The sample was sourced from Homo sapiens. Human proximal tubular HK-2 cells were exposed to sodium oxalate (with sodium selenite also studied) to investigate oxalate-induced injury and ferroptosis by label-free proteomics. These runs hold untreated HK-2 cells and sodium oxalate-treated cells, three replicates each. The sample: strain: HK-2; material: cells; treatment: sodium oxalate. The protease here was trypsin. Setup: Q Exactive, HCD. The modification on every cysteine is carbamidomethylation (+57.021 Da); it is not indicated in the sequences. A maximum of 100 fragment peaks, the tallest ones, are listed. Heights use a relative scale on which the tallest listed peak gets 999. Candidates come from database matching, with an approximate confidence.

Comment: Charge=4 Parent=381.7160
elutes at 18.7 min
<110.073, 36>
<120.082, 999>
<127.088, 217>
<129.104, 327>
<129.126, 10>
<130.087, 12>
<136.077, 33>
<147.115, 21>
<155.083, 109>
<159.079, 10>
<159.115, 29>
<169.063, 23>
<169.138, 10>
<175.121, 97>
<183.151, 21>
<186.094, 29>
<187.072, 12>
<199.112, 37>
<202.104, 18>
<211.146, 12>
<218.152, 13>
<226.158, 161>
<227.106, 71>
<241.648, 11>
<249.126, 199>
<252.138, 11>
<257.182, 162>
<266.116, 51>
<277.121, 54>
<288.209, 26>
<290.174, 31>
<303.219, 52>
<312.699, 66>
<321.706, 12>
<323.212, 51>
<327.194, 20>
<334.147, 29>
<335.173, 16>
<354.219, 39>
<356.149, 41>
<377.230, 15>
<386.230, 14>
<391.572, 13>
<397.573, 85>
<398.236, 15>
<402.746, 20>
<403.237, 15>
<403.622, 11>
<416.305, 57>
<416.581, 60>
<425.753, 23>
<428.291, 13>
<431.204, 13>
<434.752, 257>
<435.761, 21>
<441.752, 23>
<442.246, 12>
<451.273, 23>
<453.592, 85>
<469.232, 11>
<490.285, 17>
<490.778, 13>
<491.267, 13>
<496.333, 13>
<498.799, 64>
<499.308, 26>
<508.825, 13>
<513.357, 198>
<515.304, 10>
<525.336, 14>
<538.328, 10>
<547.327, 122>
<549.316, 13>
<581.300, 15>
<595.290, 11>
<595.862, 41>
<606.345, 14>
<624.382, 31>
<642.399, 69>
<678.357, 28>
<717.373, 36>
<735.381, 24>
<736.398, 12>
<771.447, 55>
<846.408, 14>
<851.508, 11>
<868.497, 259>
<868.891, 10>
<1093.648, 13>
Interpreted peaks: 120.082 -> immonium F, 127.088 -> int. GP-CO, 155.083 -> int. GP, 159.079 -> int. EG-CO, 169.063 -> int. EG-H2O, 175.121 -> y1, 183.151 -> int. PL-CO, 187.072 -> int. EG, 211.146 -> int. PL, 226.158 -> int. PK, 227.106 -> int. PE, 249.126 -> a2, 252.138 -> int. GPP, 257.182 -> y4(2+), 277.121 -> b2, 290.174 -> y7(3+), 303.219 -> y2, 312.699 -> y5-H2O(2+), 321.706 -> y5(2+), 323.212 -> int. PPK, 334.147 -> b3, 356.149 -> int. PEE, 386.230 -> y6(2+), 397.573 -> y10(3+), 416.305 -> y3, 416.581 -> y11(3+), 425.753 -> y7-H2O(2+), 434.752 -> y7(2+), 469.232 -> int. EEPL, 490.285 -> y8-NH3(2+), 496.333 -> y4-NH3, 498.799 -> y8(2+), 513.357 -> y4, 538.328 -> y9-H2O(2+), 547.327 -> y9(2+), 581.300 -> int. PKPEE, 595.862 -> y10(2+), 624.382 -> y5-H2O, 642.399 -> y5, 678.357 -> int. PPKPEE, 771.447 -> y6, 868.497 -> y7, 1093.648 -> y9
ID: FEGPPKPEEPLKR, 99%
Modifications: none
Calculated mass: 1522.8144 Da
Bonds covered: 11 of 12
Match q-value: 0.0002
From protein: Neutral cholesterol ester hydrolase 1 (NCEH1, Q6PIU2)
Location: 95-107
Precursor neutral mass: 1522.835 Da
Order not shown by the fragments: F1-E2